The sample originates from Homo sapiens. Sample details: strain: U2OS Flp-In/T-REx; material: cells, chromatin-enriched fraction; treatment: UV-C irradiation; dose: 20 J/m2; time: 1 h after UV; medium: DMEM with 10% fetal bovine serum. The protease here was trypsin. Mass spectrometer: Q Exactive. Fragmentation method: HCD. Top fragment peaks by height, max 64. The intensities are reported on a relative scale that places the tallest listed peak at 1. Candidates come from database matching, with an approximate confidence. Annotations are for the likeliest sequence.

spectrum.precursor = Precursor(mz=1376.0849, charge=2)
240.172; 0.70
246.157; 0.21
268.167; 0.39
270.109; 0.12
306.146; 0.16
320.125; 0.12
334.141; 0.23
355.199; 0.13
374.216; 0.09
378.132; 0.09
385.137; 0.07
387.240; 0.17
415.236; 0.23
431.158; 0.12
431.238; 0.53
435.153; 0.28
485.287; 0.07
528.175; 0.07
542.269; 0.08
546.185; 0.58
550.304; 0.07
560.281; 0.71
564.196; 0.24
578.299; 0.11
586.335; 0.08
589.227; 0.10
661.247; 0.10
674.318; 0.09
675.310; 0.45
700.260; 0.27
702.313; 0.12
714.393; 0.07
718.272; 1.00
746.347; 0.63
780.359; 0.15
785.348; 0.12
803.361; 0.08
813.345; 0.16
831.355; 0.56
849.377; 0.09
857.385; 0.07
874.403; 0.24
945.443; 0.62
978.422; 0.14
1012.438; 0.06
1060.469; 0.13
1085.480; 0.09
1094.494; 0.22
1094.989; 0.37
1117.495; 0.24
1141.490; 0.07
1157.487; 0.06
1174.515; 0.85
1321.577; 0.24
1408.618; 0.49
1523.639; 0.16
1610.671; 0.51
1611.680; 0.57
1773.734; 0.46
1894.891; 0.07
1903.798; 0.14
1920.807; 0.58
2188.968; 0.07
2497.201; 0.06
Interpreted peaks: [(246.157, "y2 +AR"), (374.216, "y3 +Q"), (431.238, "y4 +G"), (560.281, "y5 +E"), (675.310, "y6 +D"), (746.347, "y7 +A"), (874.403, "y8 +Q"), (945.443, "y9 +A"), (1060.469, "y10 +D"), (1117.495, "y11 +G"), (1174.515, "y12 +G"), (1321.577, "y13 +F"), (1408.618, "y14 +S"), (1523.639, "y15 +D"), (1610.671, "y16 +S"), (1773.734, "y17 +Y"), (1920.807, "y18 +F"), (1094.494, "y21++ +PGI"), (334.141, "b3 +(ac)-SGF"), (564.196, "b5 +DD"), (661.247, "b6 +P"), (718.272, "b7 +G"), (831.355, "b8 +I"), (978.422, "b9 +F"), (1141.490, "b10 +Y"), (542.269, "y5-H2O"), (857.385, "y8-NH3"), (1157.487, "y12-NH3"), (1903.798, "y18-NH3"), (1085.480, "y21-H2O++"), (431.158, "b4-H2O"), (546.185, "b5-H2O"), (700.260, "b7-H2O"), (813.345, "b8-H2O"), (306.146, "a3"), (803.361, "a8"), (268.167, "int(PGI)"), (270.109, "int(DPG)"), (320.125, "int(GFD)"), (378.132, "int(FDD)"), (385.137, "int(DDPG)"), (415.236, "int(PGIF)"), (435.153, "int(GFDD)"), (578.299, "int(PGIFY)"), (1094.989, "y21++ iso1"), (1611.680, "y16 iso1")]
First choice: (ac)-SGFDDPGIFYSDSFGGDAQADEGQAR
Probability: 99%
Modified residues: acetylation on the N-terminus
Precursor error: +6.7 ppm
Intensity explained: 86%
Backbone bonds with an ion: 21 of 25
Protein: DNA replication licensing factor MCM5 (MCM5, P33992)